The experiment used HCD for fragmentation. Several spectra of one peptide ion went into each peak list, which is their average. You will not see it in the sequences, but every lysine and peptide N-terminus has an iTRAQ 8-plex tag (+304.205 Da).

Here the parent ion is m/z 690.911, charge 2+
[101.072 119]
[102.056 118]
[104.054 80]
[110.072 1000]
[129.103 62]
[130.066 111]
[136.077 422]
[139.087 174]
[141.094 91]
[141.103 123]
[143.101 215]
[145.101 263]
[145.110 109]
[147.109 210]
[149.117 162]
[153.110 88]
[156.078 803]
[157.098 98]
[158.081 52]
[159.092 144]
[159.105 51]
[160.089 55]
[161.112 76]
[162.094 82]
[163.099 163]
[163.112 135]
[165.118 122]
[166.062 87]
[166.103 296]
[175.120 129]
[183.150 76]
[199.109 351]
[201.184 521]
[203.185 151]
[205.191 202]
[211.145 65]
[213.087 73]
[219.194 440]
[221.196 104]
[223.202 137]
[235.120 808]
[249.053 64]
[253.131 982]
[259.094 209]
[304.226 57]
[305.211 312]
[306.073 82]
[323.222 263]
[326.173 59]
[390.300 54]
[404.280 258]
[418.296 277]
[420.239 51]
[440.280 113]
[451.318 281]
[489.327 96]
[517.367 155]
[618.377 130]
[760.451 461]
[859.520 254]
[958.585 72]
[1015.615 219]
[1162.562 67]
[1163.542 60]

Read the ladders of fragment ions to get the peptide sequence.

Converting the precursor at m/z 690.911 (2+) to neutral mass gives 1379.807 Da.

b-ion ladder, read starting at the N-terminus, from a single proton (1.007):
b1 418.296: +417.289 = L/I with the terminal +304.21
b2 489.327: +71.031 = A
b3 618.377: +129.050 = E
b5 760.451: +142.074 = a mass that would fit A + A
b6 859.520: +99.069 = V
b7 958.585: +99.065 = V
b8 1015.615: +57.030 = G
From the final b ion to the full peptide (MH+, water subtracted): 347.19 = an open gap

Reading, N- to C-terminus: LAE[142.074]VVG[347.19] (unresolved stretches are given as masses). Any L could be I.

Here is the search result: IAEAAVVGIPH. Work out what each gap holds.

- AA: calculated 142.074, observed 142.074
- IPH: calculated 347.196, observed 347.19
Peptide mass: 1379.808 Da (calculated).

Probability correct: 99%
Peak annotations:
ion	m/z
imm(E)	102.056
imm(H)	110.072
y1	156.078
y2-H2O	235.120
y2	253.131
intact tag	305.211
a1	390.300
b1	418.296
b2	489.327
b3	618.377
b5	760.451
b6	859.520
b7	958.585
b8	1015.615